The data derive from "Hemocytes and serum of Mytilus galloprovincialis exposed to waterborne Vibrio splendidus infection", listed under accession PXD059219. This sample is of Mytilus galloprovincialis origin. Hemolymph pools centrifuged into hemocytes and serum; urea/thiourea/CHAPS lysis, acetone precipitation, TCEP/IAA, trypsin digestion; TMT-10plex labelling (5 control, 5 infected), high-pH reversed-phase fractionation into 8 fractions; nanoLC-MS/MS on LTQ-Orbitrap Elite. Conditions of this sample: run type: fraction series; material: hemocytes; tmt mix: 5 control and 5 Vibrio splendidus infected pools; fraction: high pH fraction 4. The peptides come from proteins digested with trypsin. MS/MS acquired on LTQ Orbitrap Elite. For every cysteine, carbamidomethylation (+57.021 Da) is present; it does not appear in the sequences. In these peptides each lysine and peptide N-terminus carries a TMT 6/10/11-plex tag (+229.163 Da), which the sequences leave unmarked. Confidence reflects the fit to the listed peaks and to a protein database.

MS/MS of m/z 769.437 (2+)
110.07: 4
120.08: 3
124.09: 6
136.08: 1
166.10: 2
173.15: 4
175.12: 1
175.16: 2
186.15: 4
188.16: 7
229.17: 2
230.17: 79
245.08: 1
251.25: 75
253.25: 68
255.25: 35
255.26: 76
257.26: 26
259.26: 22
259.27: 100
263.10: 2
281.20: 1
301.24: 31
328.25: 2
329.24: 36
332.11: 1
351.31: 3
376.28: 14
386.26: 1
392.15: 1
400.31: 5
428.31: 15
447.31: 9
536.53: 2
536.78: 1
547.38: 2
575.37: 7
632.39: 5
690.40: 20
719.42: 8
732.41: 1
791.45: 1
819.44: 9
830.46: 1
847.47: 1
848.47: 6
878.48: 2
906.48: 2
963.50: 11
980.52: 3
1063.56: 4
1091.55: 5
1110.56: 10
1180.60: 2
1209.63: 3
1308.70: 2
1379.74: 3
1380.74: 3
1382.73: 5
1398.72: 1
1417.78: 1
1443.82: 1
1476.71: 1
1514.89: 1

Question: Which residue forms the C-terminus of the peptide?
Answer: K = lysine.

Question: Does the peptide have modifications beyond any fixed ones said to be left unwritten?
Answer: No, nothing to report.

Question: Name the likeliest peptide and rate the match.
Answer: VVFDESGQAK
Chance of being right: 0.99

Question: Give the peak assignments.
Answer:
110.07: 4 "?"
120.08: 3 "imm. F"
124.09: 6 "?"
136.08: 1 "?"
166.10: 2 "?"
173.15: 4 "?"
175.12: 1 "?"
175.16: 2 "?"
186.15: 4 "?"
188.16: 7 "?"
229.17: 2 "?"
230.17: 79 "intact tag"
245.08: 1 "?"
251.25: 75 "?"
253.25: 68 "?"
255.25: 35 "?"
255.26: 76 "?"
257.26: 26 "?"
259.26: 22 "?"
259.27: 100 "?"
263.10: 2 "?"
281.20: 1 "?"
301.24: 31 "a1"
328.25: 2 "?"
329.24: 36 "b1"
332.11: 1 "DES internal"
351.31: 3 "?"
376.28: 14 "y1"
386.26: 1 "?"
392.15: 1 "FDE internal"
400.31: 5 "a2"
428.31: 15 "b2"
447.31: 9 "y2"
536.53: 2 "?"
536.78: 1 "?"
547.38: 2 "a3"
575.37: 7 "b3"
632.39: 5 "y4"
690.40: 20 "b4"
719.42: 8 "y5"
732.41: 1 "?"
791.45: 1 "a5"
819.44: 9 "b5"
830.46: 1 "y6-H2O"
847.47: 1 "?"
848.47: 6 "y6"
878.48: 2 "a6"
906.48: 2 "b6"
963.50: 11 "b7"
980.52: 3 "?"
1063.56: 4 "a8"
1091.55: 5 "b8"
1110.56: 10 "y8"
1180.60: 2 "?"
1209.63: 3 "y9"
1308.70: 2 "?"
1379.74: 3 "?"
1380.74: 3 "?"
1382.73: 5 "?"
1398.72: 1 "?"
1417.78: 1 "?"
1443.82: 1 "?"
1476.71: 1 "?"
1514.89: 1 "?"

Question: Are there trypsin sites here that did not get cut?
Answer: No, none.

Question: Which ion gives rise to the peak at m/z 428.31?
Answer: Peak at m/z 428.31, assigned b2: the first 2 residues (VV), charge 1+.